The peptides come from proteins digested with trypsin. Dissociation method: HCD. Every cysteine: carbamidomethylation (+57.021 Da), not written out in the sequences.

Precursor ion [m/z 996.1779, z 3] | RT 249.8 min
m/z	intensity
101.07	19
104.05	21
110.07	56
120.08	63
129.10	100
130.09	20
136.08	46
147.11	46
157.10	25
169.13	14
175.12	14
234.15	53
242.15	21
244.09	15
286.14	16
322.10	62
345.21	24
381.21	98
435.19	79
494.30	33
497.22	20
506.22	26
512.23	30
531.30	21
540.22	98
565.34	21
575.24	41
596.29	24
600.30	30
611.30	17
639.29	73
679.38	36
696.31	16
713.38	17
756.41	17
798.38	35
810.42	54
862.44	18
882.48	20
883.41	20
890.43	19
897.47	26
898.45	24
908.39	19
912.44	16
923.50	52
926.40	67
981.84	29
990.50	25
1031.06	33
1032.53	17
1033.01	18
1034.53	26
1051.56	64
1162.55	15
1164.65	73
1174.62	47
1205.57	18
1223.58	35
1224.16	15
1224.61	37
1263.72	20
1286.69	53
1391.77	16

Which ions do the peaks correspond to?
147.11 (y1 +K), 234.15 (y2 +S), 381.21 (y3 +F), 494.30 (y4 +I), 565.34 (y5 +A), 679.38 (y6 +N), 810.42 (y7 +M), 923.50 (y8 +L), 1051.56 (y9 +Q), 1164.65 (y10 +I), 1263.72 (y11 +V), 1391.77 (y12 +Q), 882.48 (y15^2+ +KED), 1031.06 (y18^2+ +PSI), 1174.62 (y21^2+ +GTE), 1224.16 (y22^2+ +V), 157.10 (b1 +[+43.0058]-L), 540.22 (b4 +MDH), 639.29 (b5 +V), 696.31 (b6 +G), 926.40 (b8 +TE), 512.23 (b9^2+ +P), 1223.58 (b11 +SI), 798.38 (b14^2+ +KED), 130.09 (y1-NH3), 1034.53 (y9-NH3), 908.39 (b8-H2O), 1205.57 (b11-H2O), 129.10 (a1), 611.30 (a5), 990.50 (prec-NH3^3+), 242.15 (int(IQ)), 244.09 (int(DQ)), 101.07 (Imm-Q), 104.05 (Imm-M), 110.07 (Imm-H), 120.08 (Imm-F)

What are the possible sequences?
[+43.0058]-LMDHVGTEPSIKEDQVIQLMNAIFSK (0.99)

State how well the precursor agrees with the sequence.
We calculate m/z 996.1719, so the error is +6.0 ppm.

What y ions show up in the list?
y1, y2, y3, y4, y5, y6, y7, y8, y9, y10, y11, y12, y15, y18, y21 and y22.

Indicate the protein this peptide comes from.
Dolichyl-diphosphooligosaccharide--protein glycosyltransferase subunit 2 (RPN2, P04844), residues 218 to 243.

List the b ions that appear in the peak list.
b1, b4, b5, b6, b8, b9, b11 and b14.